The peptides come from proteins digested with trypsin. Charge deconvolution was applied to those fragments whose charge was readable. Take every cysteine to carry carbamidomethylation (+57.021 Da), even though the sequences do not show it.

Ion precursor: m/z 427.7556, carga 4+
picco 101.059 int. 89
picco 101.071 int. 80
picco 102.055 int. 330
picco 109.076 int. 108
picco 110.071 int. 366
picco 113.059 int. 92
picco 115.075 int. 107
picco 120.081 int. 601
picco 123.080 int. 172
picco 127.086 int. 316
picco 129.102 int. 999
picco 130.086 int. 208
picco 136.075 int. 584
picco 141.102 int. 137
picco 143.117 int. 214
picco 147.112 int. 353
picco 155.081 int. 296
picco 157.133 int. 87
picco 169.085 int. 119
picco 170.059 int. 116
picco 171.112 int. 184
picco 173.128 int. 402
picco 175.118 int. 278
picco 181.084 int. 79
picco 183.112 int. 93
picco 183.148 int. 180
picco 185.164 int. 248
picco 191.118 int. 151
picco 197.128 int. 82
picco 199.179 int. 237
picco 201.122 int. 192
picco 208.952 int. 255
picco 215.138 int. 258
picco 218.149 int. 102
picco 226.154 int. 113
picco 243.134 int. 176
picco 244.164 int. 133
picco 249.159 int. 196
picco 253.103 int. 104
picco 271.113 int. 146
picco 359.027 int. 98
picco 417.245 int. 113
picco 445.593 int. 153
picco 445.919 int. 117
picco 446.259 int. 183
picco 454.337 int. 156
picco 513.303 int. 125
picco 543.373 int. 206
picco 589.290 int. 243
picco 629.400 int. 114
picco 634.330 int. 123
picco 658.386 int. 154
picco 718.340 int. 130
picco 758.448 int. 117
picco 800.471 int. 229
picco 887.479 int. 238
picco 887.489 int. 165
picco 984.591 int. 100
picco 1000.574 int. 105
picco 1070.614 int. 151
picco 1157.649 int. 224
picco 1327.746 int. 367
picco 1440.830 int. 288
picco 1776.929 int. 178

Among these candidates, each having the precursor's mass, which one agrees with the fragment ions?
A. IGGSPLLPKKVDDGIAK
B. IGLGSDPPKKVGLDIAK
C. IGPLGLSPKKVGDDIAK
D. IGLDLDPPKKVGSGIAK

C. The counts of b and y ions that match are 5 for A, 5 for B, 9 for C and 4 for D.

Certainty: 99%
Peak annotations: 129.10 = y1-H2O, 1327.75 = y13, 147.11 = y1, 1440.83 = y14, 1157.65 = y11, 143.12 = a2, 130.09 = y1-NH3, 201.12 = y2-NH3, 171.11 = b2, 446.26 = y4, 1070.61 = y10, 513.30 = y15+++, 218.15 = y2